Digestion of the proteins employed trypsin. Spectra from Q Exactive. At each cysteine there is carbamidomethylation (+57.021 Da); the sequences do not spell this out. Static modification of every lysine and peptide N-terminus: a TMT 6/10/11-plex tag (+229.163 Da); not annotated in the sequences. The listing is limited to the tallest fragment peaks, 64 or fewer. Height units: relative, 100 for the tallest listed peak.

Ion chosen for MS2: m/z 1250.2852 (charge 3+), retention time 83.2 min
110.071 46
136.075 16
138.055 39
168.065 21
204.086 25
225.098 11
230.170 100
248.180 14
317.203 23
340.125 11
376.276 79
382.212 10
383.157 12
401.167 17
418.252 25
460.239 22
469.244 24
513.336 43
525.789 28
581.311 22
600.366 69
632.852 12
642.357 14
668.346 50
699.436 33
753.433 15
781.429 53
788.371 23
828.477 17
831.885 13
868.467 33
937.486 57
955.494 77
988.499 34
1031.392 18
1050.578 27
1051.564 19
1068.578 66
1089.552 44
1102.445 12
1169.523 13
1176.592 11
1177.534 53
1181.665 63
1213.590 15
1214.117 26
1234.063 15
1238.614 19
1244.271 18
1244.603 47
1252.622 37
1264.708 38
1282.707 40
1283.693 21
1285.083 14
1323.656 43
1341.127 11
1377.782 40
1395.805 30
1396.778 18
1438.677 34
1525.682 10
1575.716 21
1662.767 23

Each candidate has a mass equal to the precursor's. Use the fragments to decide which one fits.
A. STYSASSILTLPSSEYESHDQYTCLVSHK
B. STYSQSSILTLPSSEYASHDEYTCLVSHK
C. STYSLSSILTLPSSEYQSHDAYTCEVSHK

Answer: C
How many b and y ions match? 9 for A, 9 for B and 30 for C.

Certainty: secure
Matched peaks: 376.276 y1; 513.336 y2; 600.366 y3; 699.436 y4; 828.477 y5; 988.499 y6; 1089.552 y7; 1252.622 y8; 1323.656 y9; 1438.677 y10; 1575.716 y11; 788.371 y11^2; 1662.767 y12; 831.885 y12^2; 1177.534 y18^2; 1234.063 y19^2; 1341.127 y21^2; 317.203 b1; 418.252 b2; 581.311 b3; 668.346 b4; 781.429 b5; 868.467 b6; 955.494 b7; 1068.578 b8; 1181.665 b9; 1282.707 b10; 1395.805 b11; 1213.590 b20^2; 1525.682 b25^2; 937.486 b7-H2O; 1050.578 b8-H2O; 1264.708 b10-H2O; 1377.782 b11-H2O; 753.433 a5; 1244.271 parent-H2O^3; 1244.603 parent-NH3^3; 225.098 internal SH; 340.125 internal SHD; 401.167 internal PSSE; 110.071 Imm-H; 136.075 Imm-Y; 230.170 intact tag